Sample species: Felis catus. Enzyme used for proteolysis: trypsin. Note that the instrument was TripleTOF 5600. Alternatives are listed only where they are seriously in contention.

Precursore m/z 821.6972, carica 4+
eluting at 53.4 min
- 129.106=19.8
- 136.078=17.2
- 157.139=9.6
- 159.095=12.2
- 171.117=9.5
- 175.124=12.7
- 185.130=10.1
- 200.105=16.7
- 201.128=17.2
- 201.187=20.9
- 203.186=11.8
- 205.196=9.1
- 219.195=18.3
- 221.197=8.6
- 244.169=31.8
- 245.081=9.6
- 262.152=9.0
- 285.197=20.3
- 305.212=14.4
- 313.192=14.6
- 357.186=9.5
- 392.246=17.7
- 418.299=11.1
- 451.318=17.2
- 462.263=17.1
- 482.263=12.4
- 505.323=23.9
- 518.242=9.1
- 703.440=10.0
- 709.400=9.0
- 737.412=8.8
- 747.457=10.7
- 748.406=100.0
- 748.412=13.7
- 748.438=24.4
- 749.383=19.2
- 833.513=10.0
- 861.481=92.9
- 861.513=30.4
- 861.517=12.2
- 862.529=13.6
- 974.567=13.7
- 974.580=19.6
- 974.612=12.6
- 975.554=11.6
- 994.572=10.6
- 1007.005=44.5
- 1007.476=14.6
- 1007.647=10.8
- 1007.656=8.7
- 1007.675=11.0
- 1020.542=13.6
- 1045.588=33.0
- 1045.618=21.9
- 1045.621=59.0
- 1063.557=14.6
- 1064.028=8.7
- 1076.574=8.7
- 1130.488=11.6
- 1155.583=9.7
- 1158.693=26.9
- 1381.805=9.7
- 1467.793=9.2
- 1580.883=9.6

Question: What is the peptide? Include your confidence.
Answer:
#1 (+304.21)-SLQDIIAILGMDELSEEDK(+304.21)LTVSR: very high

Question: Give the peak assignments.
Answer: {"262.152": "y2", "462.263": "y4", "1007.647": "y6", "1467.793": "y10", "1580.883": "y11", "1007.005": "y15^2", "1063.557": "y16^2", "392.246": "b1", "505.323": "b2", "748.412": "b4", "861.513": "b5", "974.580": "b6", "1045.618": "b7", "1158.693": "b8", "305.212": "cleaved tag"}

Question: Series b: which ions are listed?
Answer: b1, b2, b4, b5, b6, b7 and b8.

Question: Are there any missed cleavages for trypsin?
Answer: Yes, 1; the enzyme did not cut after K19.

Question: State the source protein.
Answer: ATP synthase subunit beta (ATP5F1B, A0ABI7XJT4), residues 433 to 456; number of other genes with the same peptide: 1.

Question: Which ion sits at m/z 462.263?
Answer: Peak m/z 462.263 -> y4: the last 4 residues (TVSR), charge 1+.